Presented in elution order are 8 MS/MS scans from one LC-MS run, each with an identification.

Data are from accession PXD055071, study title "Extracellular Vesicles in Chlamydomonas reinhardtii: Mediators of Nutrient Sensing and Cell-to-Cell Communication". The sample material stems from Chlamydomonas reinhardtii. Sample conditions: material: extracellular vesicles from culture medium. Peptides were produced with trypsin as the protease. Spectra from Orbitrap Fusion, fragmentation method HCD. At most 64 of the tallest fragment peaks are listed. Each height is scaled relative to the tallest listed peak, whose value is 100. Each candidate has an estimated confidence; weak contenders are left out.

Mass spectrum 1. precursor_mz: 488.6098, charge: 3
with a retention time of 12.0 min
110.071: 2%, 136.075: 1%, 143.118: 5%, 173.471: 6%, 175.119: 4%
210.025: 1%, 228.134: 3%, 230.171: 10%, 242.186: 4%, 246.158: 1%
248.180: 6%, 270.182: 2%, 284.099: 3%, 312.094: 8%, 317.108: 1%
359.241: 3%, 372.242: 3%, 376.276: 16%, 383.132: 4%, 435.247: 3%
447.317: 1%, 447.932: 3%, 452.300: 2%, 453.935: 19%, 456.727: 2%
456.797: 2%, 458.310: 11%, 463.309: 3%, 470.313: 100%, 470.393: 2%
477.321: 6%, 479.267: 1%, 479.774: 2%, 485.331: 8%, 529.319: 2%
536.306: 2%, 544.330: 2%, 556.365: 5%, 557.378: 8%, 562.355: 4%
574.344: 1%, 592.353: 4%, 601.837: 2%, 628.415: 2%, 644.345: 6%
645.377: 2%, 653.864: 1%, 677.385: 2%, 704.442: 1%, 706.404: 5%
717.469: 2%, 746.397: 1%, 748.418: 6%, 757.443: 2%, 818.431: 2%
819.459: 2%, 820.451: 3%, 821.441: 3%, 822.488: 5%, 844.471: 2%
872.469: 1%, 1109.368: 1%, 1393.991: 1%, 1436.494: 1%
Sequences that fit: {"[TMT6plex]-AALASGGDDTK[TMT6plex]": "90%"}
Mass error: +2.9 ppm
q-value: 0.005
Neutral mass: 1462.808 Da
Annotation:
  376.276 y1+
  230.171 whole tag
  485.331 b3+
  477.321 y2+
  556.365 b4+
  592.353 y3+
  372.242 b2+
  757.443 b7+
  844.471 a8+
  574.344 y3-H2O+
  872.469 b8+
  746.397 y5-H2O+

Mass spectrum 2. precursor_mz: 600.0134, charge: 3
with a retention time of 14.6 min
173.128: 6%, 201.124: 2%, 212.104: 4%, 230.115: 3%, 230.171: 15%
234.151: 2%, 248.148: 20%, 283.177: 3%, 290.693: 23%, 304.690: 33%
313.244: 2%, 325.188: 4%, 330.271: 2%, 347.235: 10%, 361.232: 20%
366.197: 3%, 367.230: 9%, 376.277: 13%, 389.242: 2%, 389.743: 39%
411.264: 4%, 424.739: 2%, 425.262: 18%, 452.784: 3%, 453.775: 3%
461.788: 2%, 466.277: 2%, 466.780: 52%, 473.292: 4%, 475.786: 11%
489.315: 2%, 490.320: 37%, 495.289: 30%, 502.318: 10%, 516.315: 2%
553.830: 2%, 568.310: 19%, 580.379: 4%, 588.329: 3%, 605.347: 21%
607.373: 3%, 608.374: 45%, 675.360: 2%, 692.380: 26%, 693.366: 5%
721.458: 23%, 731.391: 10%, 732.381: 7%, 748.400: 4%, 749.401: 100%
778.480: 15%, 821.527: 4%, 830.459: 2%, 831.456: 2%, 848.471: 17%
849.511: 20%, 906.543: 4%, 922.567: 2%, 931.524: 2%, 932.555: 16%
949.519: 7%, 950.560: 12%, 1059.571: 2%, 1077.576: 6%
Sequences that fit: {"[TMT6plex]-HQLIGATVGSDNK[TMT6plex]": "99%"}
Mass error: +1.8 ppm
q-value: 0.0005
Neutral mass: 1797.018 Da
Annotation:
  749.401 y5+
  466.780 b7-H2O++
  608.374 b3+
  389.743 b5++
  490.320 y2+
  304.690 b3++
  495.289 b2+
  692.380 y4+
  721.458 b4+
  605.347 y3+
  248.148 b2++
  849.511 b6+
  361.232 b4++
  425.262 b6++
  848.471 y6+
  932.555 b7-H2O+
  778.480 b5+
  230.171 whole tag
  376.277 y1+
  950.560 b7+
  475.786 b7++
  731.391 y5-H2O+
  367.230 b1+
  732.381 y5-NH3+
  949.519 y7+
  173.128 int TV-CO
  1077.576 y9+
  580.379 a3+
  212.104 int GAT-H2O
  821.527 a6+
  473.292 y2-NH3+
  366.197 y5-H2O++
  230.115 int GAT
  201.124 int TV
  516.315 b8-H2O++
  424.739 y6++
  1059.571 y9-H2O+
  553.830 b9++
  831.456 y6-H2O+ isotope
  830.459 y6-H2O+
  922.567 a7+

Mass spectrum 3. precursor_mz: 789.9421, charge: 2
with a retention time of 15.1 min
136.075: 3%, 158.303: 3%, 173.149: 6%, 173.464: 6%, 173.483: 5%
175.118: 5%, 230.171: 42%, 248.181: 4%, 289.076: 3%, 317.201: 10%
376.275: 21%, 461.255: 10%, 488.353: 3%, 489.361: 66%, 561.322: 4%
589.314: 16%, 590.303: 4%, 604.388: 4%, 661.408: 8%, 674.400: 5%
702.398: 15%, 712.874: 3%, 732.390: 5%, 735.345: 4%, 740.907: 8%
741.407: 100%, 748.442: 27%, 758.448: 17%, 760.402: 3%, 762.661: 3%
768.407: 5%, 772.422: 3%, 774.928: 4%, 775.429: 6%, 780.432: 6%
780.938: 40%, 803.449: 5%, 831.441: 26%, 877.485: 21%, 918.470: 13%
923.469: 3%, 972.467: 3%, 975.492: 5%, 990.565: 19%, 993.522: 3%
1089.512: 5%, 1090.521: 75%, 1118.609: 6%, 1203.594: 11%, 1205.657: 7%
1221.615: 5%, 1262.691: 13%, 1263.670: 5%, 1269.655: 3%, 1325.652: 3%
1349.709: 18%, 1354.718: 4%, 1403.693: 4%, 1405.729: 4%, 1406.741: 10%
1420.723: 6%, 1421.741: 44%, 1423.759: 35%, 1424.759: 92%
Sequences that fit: {"[TMT6plex]-SGSQLESGDLK[TMT6plex]": "99%"}
Mass error: +1.9 ppm
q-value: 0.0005
Neutral mass: 1577.870 Da
Annotation:
  1090.521 b9+
  489.361 y2+
  230.171 whole tag
  780.938 parent-H2O++
  748.442 y5+
  831.441 b6+
  376.275 y1+
  877.485 y6+
  990.565 y7+
  589.314 b4+
  702.398 b5+
  1262.691 y10+
  918.470 b7+
  1203.594 b10+
  317.201 b1+
  461.255 b3+
  661.408 y4+
  1205.657 y9+
  803.449 a6+
  674.400 a5+
  975.492 b8+
  561.322 a4+
  604.388 y3+

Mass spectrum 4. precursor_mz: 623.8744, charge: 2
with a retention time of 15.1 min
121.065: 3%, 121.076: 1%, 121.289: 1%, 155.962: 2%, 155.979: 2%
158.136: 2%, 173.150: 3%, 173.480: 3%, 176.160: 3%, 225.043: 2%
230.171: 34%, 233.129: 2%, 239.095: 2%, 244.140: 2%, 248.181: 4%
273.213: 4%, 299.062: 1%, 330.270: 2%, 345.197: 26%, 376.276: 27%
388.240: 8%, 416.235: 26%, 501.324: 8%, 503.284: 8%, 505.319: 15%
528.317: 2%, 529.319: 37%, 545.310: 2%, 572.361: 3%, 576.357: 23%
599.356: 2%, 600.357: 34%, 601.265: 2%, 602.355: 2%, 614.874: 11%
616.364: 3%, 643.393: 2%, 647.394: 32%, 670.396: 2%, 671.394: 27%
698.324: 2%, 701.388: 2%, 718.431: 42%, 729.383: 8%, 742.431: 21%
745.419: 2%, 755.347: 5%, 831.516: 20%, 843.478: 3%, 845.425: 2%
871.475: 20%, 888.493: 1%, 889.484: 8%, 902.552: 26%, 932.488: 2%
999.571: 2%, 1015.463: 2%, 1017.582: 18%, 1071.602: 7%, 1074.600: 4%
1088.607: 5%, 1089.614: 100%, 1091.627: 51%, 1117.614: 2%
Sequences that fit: {"[TMT6plex]-DALAAAEK[TMT6plex]": "99%"}
Mass error: +0.6 ppm
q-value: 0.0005
Neutral mass: 1245.734 Da
Annotation:
  718.431 y5+
  529.319 b3+
  230.171 whole tag
  600.357 b4+
  647.394 y4+
  671.394 b5+
  376.276 y1+
  902.552 y7+
  416.235 b2+
  345.197 b1+
  576.357 y3+
  742.431 b6+
  871.475 b7+
  831.516 y6+
  505.319 y2+
  614.874 parent-H2O++
  388.240 a2+
  501.324 a3+
  572.361 a4+
  843.478 a7+

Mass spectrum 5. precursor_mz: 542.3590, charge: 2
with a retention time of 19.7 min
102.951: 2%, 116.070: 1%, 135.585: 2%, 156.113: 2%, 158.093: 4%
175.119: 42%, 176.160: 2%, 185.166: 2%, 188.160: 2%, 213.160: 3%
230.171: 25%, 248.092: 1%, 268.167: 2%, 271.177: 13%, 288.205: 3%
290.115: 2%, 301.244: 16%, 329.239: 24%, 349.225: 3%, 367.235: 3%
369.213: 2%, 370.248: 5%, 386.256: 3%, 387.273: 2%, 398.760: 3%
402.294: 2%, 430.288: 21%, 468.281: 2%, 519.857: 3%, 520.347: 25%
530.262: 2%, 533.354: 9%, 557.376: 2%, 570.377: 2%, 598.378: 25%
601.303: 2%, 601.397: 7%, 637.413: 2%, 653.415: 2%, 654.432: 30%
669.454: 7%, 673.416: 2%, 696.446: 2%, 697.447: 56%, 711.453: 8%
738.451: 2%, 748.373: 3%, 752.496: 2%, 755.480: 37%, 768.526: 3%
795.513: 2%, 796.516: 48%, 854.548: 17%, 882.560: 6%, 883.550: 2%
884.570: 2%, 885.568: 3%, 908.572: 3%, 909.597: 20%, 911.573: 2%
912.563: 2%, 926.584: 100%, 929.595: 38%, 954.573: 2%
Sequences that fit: {"[TMT6plex]-VTPAVVIR": "99%"}
Mass error: +1.8 ppm
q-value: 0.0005
Neutral mass: 1082.703 Da
Annotation:
  697.447 b5+
  796.516 b6+
  175.119 y1+
  755.480 y7+
  654.432 y6+
  230.171 whole tag
  598.378 b4+
  329.239 b1+
  430.288 b2+
  909.597 b7+
  301.244 a1+
  271.177 y2-NH3+
  533.354 parent-H2O++
  669.454 a5+
  370.248 y3-NH3+
  158.093 y1-NH3+
  367.235 int PAVV
  288.205 y2+
  213.160 int VI
  268.167 int PAV
  402.294 a2+
  387.273 y3+
  738.451 y7-NH3+
  185.166 int VI-CO
  369.213 int TPAV
  557.376 y5+

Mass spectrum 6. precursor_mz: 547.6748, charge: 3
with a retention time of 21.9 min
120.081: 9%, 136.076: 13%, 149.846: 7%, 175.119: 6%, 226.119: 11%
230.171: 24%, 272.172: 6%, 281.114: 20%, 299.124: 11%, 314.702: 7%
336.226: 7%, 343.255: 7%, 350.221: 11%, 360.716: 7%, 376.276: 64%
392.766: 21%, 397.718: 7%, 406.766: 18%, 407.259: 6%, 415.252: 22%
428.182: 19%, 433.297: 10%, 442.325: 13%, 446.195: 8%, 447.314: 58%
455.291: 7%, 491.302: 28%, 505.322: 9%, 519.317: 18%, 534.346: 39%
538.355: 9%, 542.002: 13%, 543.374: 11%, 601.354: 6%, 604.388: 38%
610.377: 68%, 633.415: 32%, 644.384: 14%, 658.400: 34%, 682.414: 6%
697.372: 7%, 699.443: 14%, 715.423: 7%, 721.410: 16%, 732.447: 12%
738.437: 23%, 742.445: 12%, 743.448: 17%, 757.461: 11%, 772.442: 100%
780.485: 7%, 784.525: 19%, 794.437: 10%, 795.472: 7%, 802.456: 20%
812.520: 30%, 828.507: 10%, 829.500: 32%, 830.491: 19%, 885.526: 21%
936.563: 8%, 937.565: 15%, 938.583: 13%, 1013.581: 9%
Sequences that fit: {"[TMT6plex]-RIEAIPQIDK[TMT6plex]": "99%"}
Mass error: -0.1 ppm
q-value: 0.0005
Neutral mass: 1640.003 Da
Annotation:
  376.276 y1+
  604.388 y3+
  829.500 y5+
  812.520 b5+
  491.302 y2+
  230.171 whole tag
  415.252 y5++
  784.525 a5+
  406.766 b5++
  519.317 b7++
  699.443 b4+
  542.002 parent-NH3+++
  732.447 y4+
  350.221 b4++
  455.291 b6++
  715.423 y4-NH3+
  314.702 b3++
  682.414 b4-NH3+

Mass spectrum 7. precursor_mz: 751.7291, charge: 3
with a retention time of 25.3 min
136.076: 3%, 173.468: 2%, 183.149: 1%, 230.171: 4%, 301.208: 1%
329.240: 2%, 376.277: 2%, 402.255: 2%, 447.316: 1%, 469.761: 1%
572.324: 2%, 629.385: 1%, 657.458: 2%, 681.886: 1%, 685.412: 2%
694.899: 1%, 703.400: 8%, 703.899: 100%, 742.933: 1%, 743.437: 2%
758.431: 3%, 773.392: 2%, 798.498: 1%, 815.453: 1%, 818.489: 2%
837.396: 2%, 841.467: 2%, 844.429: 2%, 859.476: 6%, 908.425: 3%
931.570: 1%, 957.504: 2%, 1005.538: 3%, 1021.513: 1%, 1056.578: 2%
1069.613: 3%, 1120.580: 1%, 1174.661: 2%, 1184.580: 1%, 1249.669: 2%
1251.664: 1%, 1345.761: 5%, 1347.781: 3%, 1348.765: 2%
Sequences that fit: {"[TMT6plex]-QVTAETPIYLANSM[Oxidation]NSLR": "90%"}
Mass error: -0.8 ppm
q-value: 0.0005
Neutral mass: 2252.165 Da
Annotation:
  859.476 b6+
  1345.761 b10+
  230.171 whole tag
  758.431 b5+
  1069.613 b8+
  908.425 y8+
  136.076 immonium Y
  841.467 b6-H2O+
  844.429 y8-CH4SO+
  837.396 y7+
  773.392 y7-CH4SO+
  1120.580 y10-CH4SO+
  629.385 b4+
  1184.580 y10+
  1021.513 y9+

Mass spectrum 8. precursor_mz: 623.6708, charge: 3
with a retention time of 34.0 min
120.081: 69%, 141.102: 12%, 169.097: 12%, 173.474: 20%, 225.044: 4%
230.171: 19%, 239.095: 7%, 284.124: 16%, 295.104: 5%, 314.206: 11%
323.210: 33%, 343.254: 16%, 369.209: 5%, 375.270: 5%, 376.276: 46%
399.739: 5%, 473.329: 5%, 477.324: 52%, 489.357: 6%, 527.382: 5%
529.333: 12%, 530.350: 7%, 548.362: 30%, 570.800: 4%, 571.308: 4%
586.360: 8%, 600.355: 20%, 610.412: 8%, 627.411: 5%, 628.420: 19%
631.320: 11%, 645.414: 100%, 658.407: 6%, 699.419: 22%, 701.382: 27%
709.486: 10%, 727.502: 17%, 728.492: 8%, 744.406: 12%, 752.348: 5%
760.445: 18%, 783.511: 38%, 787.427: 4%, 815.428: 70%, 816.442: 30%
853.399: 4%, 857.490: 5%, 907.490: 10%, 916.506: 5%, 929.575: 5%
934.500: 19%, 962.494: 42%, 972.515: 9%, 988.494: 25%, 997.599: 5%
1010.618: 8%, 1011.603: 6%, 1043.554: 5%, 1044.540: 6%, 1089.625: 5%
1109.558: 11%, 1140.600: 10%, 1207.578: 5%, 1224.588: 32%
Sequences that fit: {"[TMT6plex]-LWGDNFFDPATK[TMT6plex]": "99%"}
Mass error: +1.7 ppm
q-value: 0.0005
Neutral mass: 1867.991 Da
Annotation:
  645.414 y4+
  815.428 b5+
  120.081 immonium F
  477.324 y2+
  376.276 y1+
  962.494 b6+
  323.210 y4++
  1224.588 b8+
  548.362 y3+
  701.382 b4+
  934.500 a6+
  230.171 whole tag
  760.445 y5+
  343.254 b1+
  284.124 int DPA
  529.333 b2+
  141.102 int PA-CO
  169.097 int PA
  1109.558 b7+
  314.206 y4-H2O++
  586.360 b3+
  530.350 y3-H2O+
  627.411 y4-H2O+
  1207.578 b8-NH3+
  787.427 a5+